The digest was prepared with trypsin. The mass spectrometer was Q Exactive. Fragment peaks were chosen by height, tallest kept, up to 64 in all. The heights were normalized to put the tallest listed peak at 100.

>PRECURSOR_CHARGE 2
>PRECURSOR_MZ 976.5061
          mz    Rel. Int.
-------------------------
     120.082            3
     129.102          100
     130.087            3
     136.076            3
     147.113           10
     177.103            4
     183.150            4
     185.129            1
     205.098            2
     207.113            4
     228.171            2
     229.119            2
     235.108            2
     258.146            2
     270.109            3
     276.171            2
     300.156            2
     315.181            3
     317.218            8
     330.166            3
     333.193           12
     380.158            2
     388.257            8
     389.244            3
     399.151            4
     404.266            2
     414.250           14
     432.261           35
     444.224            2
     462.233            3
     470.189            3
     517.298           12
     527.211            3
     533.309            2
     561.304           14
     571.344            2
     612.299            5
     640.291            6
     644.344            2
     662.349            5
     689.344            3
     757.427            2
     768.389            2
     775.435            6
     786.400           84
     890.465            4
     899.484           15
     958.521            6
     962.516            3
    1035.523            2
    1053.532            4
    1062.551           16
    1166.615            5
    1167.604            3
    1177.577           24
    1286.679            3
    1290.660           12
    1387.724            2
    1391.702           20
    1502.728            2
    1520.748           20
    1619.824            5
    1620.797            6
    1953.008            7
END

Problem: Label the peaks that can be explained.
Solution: y1 +K = 147.113; y3 +GI = 317.218; y4 +A = 388.257; y5 +E = 517.298; y7 +GD = 689.344; y8 +P = 786.400; y9 +L = 899.484; y10 +Y = 1062.551; y11 +D = 1177.577; y12 +L = 1290.660; y13 +T = 1391.702; y14 +E = 1520.748; y15 +V = 1619.824; b2 +GF = 205.098; b3 +K = 333.193; b4 +V = 432.261; b5 +E = 561.304; b6 +T = 662.349; b7 +L = 775.435; b8 +D = 890.465; b9 +Y = 1053.532; b10 +L = 1166.615; y1-H2O = 129.102; y1-NH3 = 130.087; y8-H2O = 768.389; y14-H2O = 1502.728; b3-H2O = 315.181; b4-H2O = 414.250; b6-H2O = 644.344; b7-H2O = 757.427; b9-H2O = 1035.523; a2 = 177.103; a4 = 404.266; a5 = 533.309; int(KV) = 228.171; int(VE) = 229.119; int(PGD) = 270.109; int(FK) = 276.171; int(VET) = 330.166; int(PGDE) = 399.151; int(PGDEA) = 470.189; int(PGDEAG) = 527.211; Imm-F = 120.082; Imm-Y = 136.076

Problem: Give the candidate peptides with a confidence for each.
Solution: GFKVETLDYLPGDEAGIK (confidence 99%)

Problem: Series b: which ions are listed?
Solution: b2, b3, b4, b5, b6, b7, b8, b9 and b10.

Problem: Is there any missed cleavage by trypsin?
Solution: The count is 1, after K3.

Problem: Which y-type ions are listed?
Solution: y1, y3, y4, y5, y7, y8, y9, y10, y11, y12, y13, y14 and y15.

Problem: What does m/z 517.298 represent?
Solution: Peak m/z 517.298 -> y5: the last 5 residues (EAGIK), charge 1+.